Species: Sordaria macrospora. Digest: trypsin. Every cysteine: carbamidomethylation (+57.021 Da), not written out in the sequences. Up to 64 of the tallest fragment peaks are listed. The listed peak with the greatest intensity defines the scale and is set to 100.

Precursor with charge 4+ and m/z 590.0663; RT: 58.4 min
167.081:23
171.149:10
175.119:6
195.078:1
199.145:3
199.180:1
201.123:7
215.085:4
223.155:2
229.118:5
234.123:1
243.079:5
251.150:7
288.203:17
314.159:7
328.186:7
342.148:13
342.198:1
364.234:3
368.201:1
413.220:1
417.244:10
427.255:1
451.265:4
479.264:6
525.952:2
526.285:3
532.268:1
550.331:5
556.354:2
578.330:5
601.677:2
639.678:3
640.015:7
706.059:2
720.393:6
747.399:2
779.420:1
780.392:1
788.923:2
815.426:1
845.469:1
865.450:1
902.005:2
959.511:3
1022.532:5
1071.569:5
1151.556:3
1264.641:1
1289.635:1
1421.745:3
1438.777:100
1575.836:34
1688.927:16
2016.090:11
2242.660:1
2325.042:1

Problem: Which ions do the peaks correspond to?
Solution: 175.12 y1 +R, 288.20 y2 +L, 417.24 y3 +E, 532.27 y4 +D, 747.40 y6 +SK, 1071.57 y9 +PNI, 1438.78 y12 +PNR, 1575.84 y13 +H, 525.95 y13^3, 1688.93 y14 +L, 639.68 y16^3 +DI, 2016.09 y17 +V, 243.08 b2 +[Gln->pyro-Glu]-QM, 342.15 b3 +V, 1421.75 y12-17, 779.42 y13-18^2, 215.09 a2, 314.16 a3, 171.15 internal VV-28, 199.15 internal VV, 201.12 internal IS, 223.16 internal LH-28, 229.12 internal DI, 251.15 internal LH, 328.19 internal VDI, 364.23 internal ILH, 368.20 internal PNR, 427.26 internal VVDI, 479.26 internal DILH, 526.29 y13^3+i

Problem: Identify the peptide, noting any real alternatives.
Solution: [Gln->pyro-Glu]-QMVVDILHPNRPNISKDELR (confidence 99%)